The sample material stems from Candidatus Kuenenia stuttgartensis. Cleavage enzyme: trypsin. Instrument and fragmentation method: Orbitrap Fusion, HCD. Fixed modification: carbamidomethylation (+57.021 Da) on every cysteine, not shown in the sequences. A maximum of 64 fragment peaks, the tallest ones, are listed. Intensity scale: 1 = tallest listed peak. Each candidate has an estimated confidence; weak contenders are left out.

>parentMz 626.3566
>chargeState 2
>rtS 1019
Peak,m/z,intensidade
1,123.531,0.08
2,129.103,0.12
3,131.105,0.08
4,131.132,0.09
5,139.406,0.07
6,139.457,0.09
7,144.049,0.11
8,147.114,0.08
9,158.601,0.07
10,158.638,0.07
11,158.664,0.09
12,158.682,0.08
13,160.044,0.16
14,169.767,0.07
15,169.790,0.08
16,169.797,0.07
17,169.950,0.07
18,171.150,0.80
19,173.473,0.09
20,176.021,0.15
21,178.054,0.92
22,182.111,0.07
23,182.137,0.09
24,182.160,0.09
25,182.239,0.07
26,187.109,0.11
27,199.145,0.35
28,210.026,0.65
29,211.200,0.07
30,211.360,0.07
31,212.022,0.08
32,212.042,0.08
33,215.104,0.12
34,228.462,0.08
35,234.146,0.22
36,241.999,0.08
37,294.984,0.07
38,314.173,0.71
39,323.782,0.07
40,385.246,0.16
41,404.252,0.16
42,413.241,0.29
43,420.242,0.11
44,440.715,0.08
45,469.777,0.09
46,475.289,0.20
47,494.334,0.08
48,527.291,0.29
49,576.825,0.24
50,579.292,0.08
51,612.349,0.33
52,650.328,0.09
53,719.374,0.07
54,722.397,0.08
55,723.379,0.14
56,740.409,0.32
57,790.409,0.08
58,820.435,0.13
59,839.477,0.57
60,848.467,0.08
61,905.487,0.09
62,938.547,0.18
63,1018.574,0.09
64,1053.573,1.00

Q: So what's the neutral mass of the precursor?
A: From (m/z − 1.00728) × 2 we get 1250.699 Da.

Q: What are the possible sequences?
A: VVDVVQHAGISK (99%)

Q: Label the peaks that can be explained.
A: y10 1053.573, a2 171.150, b3 314.173, y8 839.477, b2 199.145, y6 612.349, y7 740.409, b4 413.241, y10++ 527.291, y11++ 576.825, y2 234.146, y5 475.289, y9 938.547, a4 385.246, y4 404.252, y7-NH3 723.379, int(VD) 215.104, y1-H2O 129.103, y8++ 420.242, int(VD-CO) 187.109, b9 905.487, b10 1018.574, y9++ 469.777, y1 147.114, b8 848.467, y7-H2O 722.397

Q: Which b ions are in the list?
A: b2, b3, b4, b8, b9 and b10.